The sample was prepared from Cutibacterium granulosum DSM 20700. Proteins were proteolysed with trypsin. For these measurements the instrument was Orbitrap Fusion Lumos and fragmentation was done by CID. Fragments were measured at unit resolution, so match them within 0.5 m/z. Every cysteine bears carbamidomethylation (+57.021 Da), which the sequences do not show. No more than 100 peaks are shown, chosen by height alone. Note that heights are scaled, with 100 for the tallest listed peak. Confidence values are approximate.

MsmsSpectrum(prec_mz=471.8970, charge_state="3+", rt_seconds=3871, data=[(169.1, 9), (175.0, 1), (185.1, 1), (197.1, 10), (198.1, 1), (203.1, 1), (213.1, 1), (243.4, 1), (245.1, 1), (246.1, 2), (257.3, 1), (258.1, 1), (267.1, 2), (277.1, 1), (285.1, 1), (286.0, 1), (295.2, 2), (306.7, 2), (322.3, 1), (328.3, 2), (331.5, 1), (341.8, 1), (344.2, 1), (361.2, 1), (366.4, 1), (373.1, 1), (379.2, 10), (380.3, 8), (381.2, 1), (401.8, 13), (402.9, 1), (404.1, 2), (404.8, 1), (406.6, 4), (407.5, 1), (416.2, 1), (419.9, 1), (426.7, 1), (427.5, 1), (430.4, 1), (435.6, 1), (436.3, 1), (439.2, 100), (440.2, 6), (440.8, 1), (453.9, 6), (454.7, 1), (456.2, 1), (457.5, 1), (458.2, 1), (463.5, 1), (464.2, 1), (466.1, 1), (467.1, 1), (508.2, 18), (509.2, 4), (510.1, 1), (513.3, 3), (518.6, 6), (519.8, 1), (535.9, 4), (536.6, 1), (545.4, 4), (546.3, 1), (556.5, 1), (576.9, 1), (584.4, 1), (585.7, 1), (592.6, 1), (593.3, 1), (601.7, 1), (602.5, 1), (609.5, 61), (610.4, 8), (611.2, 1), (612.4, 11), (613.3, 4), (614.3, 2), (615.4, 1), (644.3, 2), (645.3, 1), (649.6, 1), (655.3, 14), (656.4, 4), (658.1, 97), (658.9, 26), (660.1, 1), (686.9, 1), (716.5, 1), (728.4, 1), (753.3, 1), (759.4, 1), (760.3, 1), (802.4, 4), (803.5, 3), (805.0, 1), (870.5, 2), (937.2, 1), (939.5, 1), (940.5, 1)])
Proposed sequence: VPFMHFFEGFR
Confidence: 99%
Lower-ranked matches: none
PTMs: none
Monoisotopic mass: 1412.6700 Da
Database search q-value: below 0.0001
From protein: Pyruvate-flavodoxin oxidoreductase (L860_08700, A0A9X5R0A4)
Protein positions: 165-175
Stretches of unproven order: M4-H5, G9-R11
What each peak is: 379.2 -> y3, 508.2 -> y4, 655.3 -> y5, 802.4 -> y6, 401.8 -> y6++, 535.9 -> y8++, 609.5 -> y9++, 406.6 -> y9+++, 658.1 -> y10++, 439.2 -> y10+++, 197.1 -> b2, 612.4 -> b5, 453.9 -> b7++, 518.6 -> b8++, 169.1 -> a2, 613.3 -> b5 M+1, 656.4 -> y5 M+1